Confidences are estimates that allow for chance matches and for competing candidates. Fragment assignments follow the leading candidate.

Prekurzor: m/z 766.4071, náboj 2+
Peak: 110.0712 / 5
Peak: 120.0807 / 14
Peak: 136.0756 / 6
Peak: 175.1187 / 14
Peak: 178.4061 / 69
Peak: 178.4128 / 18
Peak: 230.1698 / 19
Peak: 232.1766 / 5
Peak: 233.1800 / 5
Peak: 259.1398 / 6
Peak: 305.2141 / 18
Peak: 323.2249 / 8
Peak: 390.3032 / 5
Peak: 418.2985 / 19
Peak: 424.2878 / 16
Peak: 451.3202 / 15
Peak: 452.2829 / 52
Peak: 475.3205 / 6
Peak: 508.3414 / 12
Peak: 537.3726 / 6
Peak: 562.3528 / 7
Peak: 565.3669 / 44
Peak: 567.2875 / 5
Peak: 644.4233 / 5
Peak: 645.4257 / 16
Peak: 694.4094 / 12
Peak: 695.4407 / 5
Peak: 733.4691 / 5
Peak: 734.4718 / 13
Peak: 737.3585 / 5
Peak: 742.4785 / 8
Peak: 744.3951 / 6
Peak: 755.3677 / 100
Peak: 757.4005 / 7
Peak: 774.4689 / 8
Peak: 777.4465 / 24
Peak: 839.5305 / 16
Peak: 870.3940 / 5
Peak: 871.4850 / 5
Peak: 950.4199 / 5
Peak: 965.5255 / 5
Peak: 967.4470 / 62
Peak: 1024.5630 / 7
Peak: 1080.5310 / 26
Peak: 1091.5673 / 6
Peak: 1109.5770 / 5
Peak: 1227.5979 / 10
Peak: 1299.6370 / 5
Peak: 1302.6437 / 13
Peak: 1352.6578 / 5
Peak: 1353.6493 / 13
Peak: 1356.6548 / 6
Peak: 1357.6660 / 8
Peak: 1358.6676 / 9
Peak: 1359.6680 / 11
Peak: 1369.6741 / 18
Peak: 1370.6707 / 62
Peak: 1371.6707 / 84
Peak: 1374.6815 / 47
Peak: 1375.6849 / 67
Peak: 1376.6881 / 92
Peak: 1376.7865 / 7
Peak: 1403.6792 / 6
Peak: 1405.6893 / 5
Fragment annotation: 175.1187 y_1 +R, 567.2875 y_5, 755.3677 y_7 +ST, 870.3940 y_8 +D, 967.4470 y_9 +P, 1080.5310 y_10 +L, 452.2829 b_1 +[+304.2071]-F, 565.3669 b_2 +L, 777.4465 b_4 +PD, 965.5255 b_6 +ST, 1109.5770 b_8 +GS, 259.1398 y_2-NH3, 737.3585 y_7-H2O, 950.4199 y_9-NH3, 1091.5673 b_8-H2O, 424.2878 a_1, 537.3726 a_2, 757.4005 parent-H2O 2+, 120.0807 Imm-F, 305.2141 intact tag
Assignment: [+304.2071]-FLPDSTGSFTR
Confidence: almost certain
PTMs: a TMTpro tag on the N-terminus | Monoisotopic mass: 1530.8003 Da | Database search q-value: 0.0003 | Species: Homo sapiens | Precursor neutral mass: 1530.800 Da | Order not shown by the fragments: S5-T6, G7-S8, F9-T10

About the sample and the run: organism=Homo sapiens. Sample details: strain: HCT116; material: cell lysate; extract: soluble fraction after 48-58 °C heat gradient; multiplexed treatments: water control, O-acetyl-ADP-ribose, ADP-ribose, nicotinamide, NAD, AMP (1 mM each). Proteins were cut into peptides with trypsin. Mass spectrometer Orbitrap Fusion Lumos, fragmentation HCD.